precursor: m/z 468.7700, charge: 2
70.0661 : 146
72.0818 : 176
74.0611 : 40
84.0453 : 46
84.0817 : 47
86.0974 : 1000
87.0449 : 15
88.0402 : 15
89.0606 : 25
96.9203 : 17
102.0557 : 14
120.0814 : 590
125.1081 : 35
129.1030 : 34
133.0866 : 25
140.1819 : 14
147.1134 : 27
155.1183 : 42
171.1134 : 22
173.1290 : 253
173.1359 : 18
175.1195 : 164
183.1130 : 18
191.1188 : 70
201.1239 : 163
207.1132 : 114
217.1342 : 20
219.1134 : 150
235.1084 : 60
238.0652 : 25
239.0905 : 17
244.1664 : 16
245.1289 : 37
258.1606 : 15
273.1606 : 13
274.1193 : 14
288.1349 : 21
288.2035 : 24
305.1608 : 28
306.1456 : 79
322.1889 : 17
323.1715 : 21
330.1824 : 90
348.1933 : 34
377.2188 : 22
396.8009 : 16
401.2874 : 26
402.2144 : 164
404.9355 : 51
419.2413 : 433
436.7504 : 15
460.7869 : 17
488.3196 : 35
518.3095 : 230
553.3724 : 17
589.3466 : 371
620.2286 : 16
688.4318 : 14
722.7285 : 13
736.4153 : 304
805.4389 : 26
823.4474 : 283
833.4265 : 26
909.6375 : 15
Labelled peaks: y1+ +R (175.1195), y2+ +F (322.1889), y3+ +P (419.2413), y4+ +V (518.3095), y5+ +A (589.3466), y6+ +F (736.4153), y7+ +S (823.4474), b2+ +LS (201.1239), b3+ +F (348.1933), y2-NH3+ (305.1608), y3-NH3+ (402.2144), y7-H2O+ (805.4389), b2-H2O+ (183.1130), b3-H2O+ (330.1824), a2+ (173.1290), internal-AV (171.1134), internal-FA-CO (191.1188), internal-SF-CO (207.1132), internal-PF-CO (217.1342), internal-FA (219.1134), internal-SF (235.1084), internal-PF (245.1289), internal-SFA-H2O (288.1349), internal-SFA (306.1456), imm. P (70.0661), imm. V (72.0818), imm. L/I (86.0974), imm. F (120.0814)
Rank 1: LSFAVPFR
How sure: secure, 99%
Formula: C46H69N11O10; Precursor error: +2.7 ppm; Intensity explained: 86%; Bonds covered: 7 of 7; Protein: DNA-dependent protein kinase catalytic subunit (PRKDC, P78527); Protein's organism: Homo sapiens; Observed mass: 935.525 Da; Order not shown by the fragments: none

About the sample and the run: Organism of origin: Homo sapiens. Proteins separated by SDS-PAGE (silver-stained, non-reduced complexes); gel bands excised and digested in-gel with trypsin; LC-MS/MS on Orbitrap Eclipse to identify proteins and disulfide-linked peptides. Sample details: material: skin; fraction: upper gel band. The sample was digested using trypsin. Acquired on Orbitrap Eclipse with HCD.